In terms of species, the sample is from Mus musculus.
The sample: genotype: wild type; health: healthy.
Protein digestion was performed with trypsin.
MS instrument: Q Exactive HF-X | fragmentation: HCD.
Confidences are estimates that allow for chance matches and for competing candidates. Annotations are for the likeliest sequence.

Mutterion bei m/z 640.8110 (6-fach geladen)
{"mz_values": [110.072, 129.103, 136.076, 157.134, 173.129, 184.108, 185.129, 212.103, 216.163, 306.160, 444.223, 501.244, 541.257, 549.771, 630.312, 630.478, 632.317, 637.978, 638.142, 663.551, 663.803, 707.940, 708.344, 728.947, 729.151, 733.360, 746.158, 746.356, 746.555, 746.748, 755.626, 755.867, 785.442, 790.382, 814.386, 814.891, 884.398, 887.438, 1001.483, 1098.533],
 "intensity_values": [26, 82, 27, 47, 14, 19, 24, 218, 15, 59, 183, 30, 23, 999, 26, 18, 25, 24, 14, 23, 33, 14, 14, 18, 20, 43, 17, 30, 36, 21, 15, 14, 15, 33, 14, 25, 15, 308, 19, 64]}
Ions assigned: 306.160: y2, 884.398: y23³⁺, 785.442: b7, 173.129: a2, 637.978: prec-NH3⁶⁺, 110.072: imm H, 136.076: imm Y, 638.142: prec-NH3⁶⁺ 13C
Proposed peptide: LSKDELVKFEPGQSHAGVVQYSHNQM(+15.99)QEHVDMR (confidence 0.55)